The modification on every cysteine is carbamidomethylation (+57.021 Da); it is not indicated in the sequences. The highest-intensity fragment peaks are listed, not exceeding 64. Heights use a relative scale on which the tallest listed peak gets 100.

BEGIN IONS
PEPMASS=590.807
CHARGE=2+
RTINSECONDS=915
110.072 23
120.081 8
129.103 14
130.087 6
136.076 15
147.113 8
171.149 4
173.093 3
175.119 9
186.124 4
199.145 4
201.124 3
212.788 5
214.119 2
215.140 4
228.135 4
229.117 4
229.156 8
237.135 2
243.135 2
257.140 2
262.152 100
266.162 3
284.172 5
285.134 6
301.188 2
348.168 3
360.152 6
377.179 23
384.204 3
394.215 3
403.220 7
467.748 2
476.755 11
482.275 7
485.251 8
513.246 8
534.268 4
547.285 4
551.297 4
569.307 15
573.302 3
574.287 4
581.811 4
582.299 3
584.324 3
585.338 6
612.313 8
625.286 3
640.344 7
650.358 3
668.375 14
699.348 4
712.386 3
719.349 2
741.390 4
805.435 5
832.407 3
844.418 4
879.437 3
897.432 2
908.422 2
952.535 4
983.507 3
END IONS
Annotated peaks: {"147.113": "y1 +K", "284.172": "y2 +H", "482.275": "y4 +PT", "569.307": "y5 +S", "668.375": "y6 +V", "805.435": "y7 +H", "403.220": "y7^2", "476.755": "y8^2 +F", "534.268": "y9^2 +D", "229.117": "b2 +LD", "513.246": "b4 +FH", "612.313": "b5 +V", "699.348": "b6 +S", "129.103": "y1-H2O", "130.087": "y1-NH3", "266.162": "y2-H2O", "551.297": "y5-H2O", "650.358": "y6-H2O", "394.215": "y7-H2O^2", "467.748": "y8-H2O^2", "879.437": "b8-H2O", "201.124": "a2", "485.251": "a4", "584.324": "a5", "581.811": "prec-H2O^2", "582.299": "prec-NH3^2", "384.204": "internal FHV", "110.072": "Imm-H", "120.081": "Imm-F"}
Top candidate: LDFHVSPTHK
Est. probability: 99%
PTMs: none; Theoretical neutral mass: 1179.6037 Da; Explained intensity: 42%; Cleavages seen: 8 of 9; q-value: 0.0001; Organism: Danio rerio; Stretches of unproven order: P7-T8

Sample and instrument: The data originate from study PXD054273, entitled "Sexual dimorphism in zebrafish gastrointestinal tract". The sample was prepared from Danio rerio. Experimental condition: material: gastrointestinal tract. The digesting enzyme was trypsin. Spectra were acquired by HCD fragmentation; the instrument was Q Exactive HF.